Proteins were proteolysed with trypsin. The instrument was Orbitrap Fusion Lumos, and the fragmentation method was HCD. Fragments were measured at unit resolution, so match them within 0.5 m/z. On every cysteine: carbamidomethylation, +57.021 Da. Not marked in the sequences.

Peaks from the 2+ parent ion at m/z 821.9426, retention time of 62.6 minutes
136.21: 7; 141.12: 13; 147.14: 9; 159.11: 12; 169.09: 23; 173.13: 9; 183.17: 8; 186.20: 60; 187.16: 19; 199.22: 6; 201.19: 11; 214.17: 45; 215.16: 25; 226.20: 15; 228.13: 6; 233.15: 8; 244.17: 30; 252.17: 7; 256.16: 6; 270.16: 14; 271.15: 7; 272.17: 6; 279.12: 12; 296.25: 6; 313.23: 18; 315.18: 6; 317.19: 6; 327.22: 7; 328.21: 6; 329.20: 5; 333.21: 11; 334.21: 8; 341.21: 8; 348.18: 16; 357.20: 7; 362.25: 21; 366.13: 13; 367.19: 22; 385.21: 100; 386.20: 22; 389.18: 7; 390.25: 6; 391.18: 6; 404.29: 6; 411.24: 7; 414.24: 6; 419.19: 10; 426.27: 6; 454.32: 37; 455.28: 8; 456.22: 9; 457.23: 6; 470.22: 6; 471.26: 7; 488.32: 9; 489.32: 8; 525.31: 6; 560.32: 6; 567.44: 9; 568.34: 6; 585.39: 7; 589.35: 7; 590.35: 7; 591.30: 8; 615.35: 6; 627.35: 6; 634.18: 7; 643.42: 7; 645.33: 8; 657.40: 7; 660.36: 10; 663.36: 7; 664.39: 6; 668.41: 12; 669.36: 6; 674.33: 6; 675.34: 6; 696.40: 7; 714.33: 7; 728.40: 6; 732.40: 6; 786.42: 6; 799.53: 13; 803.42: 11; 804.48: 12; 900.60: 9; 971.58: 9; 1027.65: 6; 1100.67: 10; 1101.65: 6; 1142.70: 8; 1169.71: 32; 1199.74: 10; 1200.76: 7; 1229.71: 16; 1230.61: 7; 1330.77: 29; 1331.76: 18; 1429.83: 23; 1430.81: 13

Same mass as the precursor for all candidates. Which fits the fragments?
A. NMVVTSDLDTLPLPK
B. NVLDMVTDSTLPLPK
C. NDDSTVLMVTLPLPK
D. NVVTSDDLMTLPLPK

Option D.

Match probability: 0.99
Fragment matches:
147.14 → y1
186.20 → a2
214.17 → b2
226.20 → y2-H2O
244.17 → y2
296.25 → b3-NH3
313.23 → b3
357.20 → y3
414.24 → b4
454.32 → y4
455.28 → y4 iso1
567.44 → y5
615.35 → y11²⁺
668.41 → y6
669.36 → y6 iso1
714.33 → b7-NH3
799.53 → y7
1027.65 → y9
1142.70 → y10
1229.71 → y11
1230.61 → y11 iso1
1330.77 → y12
1331.76 → y12 iso1
1429.83 → y13
1430.81 → y13 iso1